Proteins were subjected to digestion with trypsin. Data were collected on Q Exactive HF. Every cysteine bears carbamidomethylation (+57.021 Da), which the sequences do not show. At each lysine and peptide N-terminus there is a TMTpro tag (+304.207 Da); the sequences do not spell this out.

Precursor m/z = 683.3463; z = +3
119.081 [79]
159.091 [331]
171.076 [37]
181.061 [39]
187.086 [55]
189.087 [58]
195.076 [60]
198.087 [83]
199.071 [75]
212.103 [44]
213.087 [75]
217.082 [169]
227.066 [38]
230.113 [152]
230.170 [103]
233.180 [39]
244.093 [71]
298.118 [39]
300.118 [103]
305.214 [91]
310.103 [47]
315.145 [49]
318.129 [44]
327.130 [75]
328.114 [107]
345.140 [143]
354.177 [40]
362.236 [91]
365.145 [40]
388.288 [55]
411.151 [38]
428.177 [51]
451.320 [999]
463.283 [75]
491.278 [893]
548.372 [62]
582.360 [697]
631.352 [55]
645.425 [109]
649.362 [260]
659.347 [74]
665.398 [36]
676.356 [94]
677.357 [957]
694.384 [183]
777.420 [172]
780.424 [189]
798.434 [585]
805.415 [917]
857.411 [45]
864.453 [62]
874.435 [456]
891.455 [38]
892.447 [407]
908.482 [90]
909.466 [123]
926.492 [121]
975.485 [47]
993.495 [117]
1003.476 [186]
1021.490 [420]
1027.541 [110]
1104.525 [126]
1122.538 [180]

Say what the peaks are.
[(451.320, "y1 +K"), (582.360, "y2 +M"), (798.434, "y4 +DT"), (926.492, "y5 +Q"), (1027.541, "y6 +T"), (362.236, "b1 +G"), (491.278, "b2 +E"), (677.357, "b3 +W"), (805.415, "b4 +Q"), (892.447, "b5 +S"), (1021.490, "b6 +E"), (1122.538, "b7 +T"), (665.398, "y3-H2O"), (780.424, "y4-H2O"), (908.482, "y5-H2O"), (909.466, "y5-NH3"), (659.347, "b3-H2O"), (874.435, "b5-H2O"), (1003.476, "b6-H2O"), (1104.525, "b7-H2O"), (463.283, "a2"), (649.362, "a3"), (777.420, "a4"), (864.453, "a5"), (993.495, "a6"), (189.087, "int(SE-CO)"), (199.071, "int(SE-H2O)"), (212.103, "int(TQ-H2O)"), (217.082, "int(SE)"), (230.113, "int(TQ)"), (244.093, "int(QD)"), (300.118, "int(SET-H2O)"), (315.145, "int(WQ)"), (318.129, "int(SET)"), (327.130, "int(QSE-H2O)"), (345.140, "int(QSE)"), (159.091, "Imm-W"), (305.214, "cleaved tag")]

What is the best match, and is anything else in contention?
GEWQSETQDTMK
Chance of being right: 0.99

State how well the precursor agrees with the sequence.
The m/z calculates to 683.3465, so the error is -0.3 ppm.